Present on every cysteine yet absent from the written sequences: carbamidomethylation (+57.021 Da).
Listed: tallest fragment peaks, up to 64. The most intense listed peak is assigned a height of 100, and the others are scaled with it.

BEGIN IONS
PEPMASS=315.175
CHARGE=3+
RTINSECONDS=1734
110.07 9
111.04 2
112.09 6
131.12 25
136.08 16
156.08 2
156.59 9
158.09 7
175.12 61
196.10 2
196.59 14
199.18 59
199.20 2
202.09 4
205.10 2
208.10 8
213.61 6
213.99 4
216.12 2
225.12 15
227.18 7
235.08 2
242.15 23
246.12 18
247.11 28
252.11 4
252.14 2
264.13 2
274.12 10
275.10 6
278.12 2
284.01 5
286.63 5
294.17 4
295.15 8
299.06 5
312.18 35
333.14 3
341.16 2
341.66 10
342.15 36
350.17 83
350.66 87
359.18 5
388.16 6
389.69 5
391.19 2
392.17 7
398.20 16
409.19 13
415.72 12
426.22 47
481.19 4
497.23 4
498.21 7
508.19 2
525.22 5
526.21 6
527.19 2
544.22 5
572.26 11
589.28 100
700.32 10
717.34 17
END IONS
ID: LLQYNHR
Confidence: 99%
Molecular formula: C42H66N14O11; Theoretical neutral mass: 942.5035 Da; Matched intensity: 60%; Cleavages seen: 6 of 6; From protein: Galectin-3 (LGALS3, P17931); Location: 218-224
Assignments: 175.12 = y1, 312.18 = y2, 156.59 = y2^2, 426.22 = y3, 213.61 = y3^2, 589.28 = y4, 295.15 = y4^2, 717.34 = y5, 359.18 = y5^2, 415.72 = y6^2, 227.18 = b2, 158.09 = y1-NH3, 294.17 = y2-H2O, 409.19 = y3-NH3, 205.10 = y3-NH3^2, 572.26 = y4-NH3, 286.63 = y4-NH3^2, 700.32 = y5-NH3, 350.66 = y5-NH3^2, 199.18 = a2, 242.15 = int LQ, 252.11 = int NH, 110.07 = Imm-H, 112.09 = Imm-R-NH3, 136.08 = Imm-Y

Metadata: Origin (species): Homo sapiens. Method used for fragmentation: HCD.